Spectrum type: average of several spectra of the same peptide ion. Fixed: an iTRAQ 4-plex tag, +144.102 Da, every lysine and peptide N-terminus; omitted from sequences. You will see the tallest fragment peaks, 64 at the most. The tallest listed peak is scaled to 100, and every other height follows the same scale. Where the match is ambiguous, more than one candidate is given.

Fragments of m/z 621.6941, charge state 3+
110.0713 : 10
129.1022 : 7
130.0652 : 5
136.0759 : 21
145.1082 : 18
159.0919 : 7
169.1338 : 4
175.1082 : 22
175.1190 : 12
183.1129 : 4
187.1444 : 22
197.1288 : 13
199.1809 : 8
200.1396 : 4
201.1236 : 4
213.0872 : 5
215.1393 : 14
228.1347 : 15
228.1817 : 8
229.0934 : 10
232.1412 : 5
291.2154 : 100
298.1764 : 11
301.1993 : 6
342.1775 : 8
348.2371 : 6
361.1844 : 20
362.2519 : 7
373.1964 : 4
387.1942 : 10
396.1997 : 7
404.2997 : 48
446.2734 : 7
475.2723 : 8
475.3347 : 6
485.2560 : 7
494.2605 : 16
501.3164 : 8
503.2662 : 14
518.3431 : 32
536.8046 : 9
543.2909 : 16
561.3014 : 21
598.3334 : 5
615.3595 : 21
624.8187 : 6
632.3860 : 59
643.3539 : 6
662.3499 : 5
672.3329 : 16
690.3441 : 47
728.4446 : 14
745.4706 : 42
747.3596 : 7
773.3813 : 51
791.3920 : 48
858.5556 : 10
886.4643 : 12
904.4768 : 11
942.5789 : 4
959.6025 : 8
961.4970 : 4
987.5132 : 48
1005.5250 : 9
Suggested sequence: SELSETLTILNNLK [0.99]
Modified residues: only the fixed ones; Chemical formula: C76[13C]6H143N19[15N]2O27; Monoisotopic mass: 1862.0604 Da
Peak labels:
291.2154,y1
632.3860,y4
773.3813,b6-H2O
404.2997,y2
987.5132,b8-H2O
791.3920,b6
690.3441,b5
745.4706,y5
518.3431,y3
187.1444,internal TL-CO
615.3595,y4-NH3
561.3014,b4
361.1844,b2
145.1082,cleaved tag
543.2909,b4-H2O
672.3329,b5-H2O
228.1347,internal LN
728.4446,y5-NH3
215.1393,internal TL
197.1288,internal TL-H2O
886.4643,b7-H2O
904.4768,b7
229.0934,internal NN
858.5556,y6
1005.5250,b8
959.6025,y7
342.1775,internal LNN
501.3164,y3-NH3
446.2734,a3
232.1412,b1
662.3499,a5
200.1396,internal LN-CO
201.1236,internal LS
183.1129,internal LS-H2O
942.5789,y7-NH3

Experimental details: organism=Plasmodium falciparum. Fragmentation: HCD.